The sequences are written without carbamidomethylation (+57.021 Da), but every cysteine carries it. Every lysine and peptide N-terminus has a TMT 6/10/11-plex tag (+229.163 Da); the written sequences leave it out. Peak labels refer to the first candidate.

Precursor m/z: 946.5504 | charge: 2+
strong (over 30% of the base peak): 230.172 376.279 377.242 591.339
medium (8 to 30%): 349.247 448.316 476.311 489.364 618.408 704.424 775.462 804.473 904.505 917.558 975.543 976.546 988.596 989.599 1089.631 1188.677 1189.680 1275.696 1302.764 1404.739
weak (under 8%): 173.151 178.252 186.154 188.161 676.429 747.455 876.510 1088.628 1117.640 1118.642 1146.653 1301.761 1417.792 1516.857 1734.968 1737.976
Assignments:
intact tag	230.17
a1	349.25
y1	376.28
b1	377.24
a2	448.32
b2	476.31
y2	489.36
b3	591.34
y3	618.41
a4	676.43
b4	704.42
y4	747.46
b5	775.46
y5	804.47
a6	876.51
b6	904.51
y6	917.56
b7	975.54
b7 iso1	976.55
y7	988.60
y7 iso1	989.60
b8	1088.63
y8	1117.64
y8 iso1	1118.64
y9	1188.68
y10	1301.76
Candidates:
  FVDIAEALGEEIK [0.99]
Calculated monoisotopic mass: 1891.0708 Da | Share of listed intensity explained: 84% | Cleavages seen: 12 of 12 | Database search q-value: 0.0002 | Precursor neutral mass: 1891.086 Da

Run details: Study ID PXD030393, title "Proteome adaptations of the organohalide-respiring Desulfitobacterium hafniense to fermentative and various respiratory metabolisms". The sample comes from Desulfitobacterium hafniense DCB-2. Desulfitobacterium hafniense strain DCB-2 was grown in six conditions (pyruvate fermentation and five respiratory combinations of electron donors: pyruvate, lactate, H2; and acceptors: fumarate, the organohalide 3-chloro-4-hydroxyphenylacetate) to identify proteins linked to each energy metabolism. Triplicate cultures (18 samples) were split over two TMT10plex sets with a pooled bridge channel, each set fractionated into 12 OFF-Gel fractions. Experimental condition: strain: DCB-2; material: cells; extract: OFF-Gel peptide fraction; fraction: 01. Proteins were proteolysed with trypsin. Setup: Orbitrap Fusion Lumos, HCD.